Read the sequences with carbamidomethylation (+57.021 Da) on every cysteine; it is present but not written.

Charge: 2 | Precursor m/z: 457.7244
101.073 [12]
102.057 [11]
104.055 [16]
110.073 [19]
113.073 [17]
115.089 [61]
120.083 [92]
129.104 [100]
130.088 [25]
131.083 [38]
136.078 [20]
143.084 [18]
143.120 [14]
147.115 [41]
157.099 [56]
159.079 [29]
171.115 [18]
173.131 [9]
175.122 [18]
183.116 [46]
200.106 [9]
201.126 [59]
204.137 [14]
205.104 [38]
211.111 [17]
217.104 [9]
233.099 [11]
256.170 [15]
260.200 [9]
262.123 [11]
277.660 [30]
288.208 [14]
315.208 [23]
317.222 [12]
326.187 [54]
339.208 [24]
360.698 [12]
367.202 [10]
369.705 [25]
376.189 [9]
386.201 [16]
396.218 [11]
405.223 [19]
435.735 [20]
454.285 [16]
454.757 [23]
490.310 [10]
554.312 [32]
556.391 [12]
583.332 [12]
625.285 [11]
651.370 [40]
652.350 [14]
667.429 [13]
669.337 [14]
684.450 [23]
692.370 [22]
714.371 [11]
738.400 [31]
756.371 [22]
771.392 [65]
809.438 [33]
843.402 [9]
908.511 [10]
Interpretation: ASSDFM[Oxidation]IK (99%)
Modified residues: oxidation on M6
Precursor mass error: +13.9 ppm
Bond coverage: 6 of 7
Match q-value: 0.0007
Source protein: Putative sugar-phosphate epimerase/isomerase (iolH, A0A1D2KWU2)
Order taken from the database: F5-M6
Fragment ions: y1 = 147.115, y2 = 260.200, y4 = 554.312, y4²⁺ = 277.660, y5 = 669.337, y6 = 756.371, y7 = 843.402, b2 = 159.079, y1-H2O = 129.104, y1-NH3 = 130.088, y4-CH4SO = 490.310, y6-CH4SO = 692.370, a2 = 131.083, immonium M = 104.055, immonium F = 120.083

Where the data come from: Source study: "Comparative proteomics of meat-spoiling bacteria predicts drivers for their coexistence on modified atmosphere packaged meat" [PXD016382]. The enzyme used for digestion was trypsin. Acquired on Q Exactive HF-X with HCD.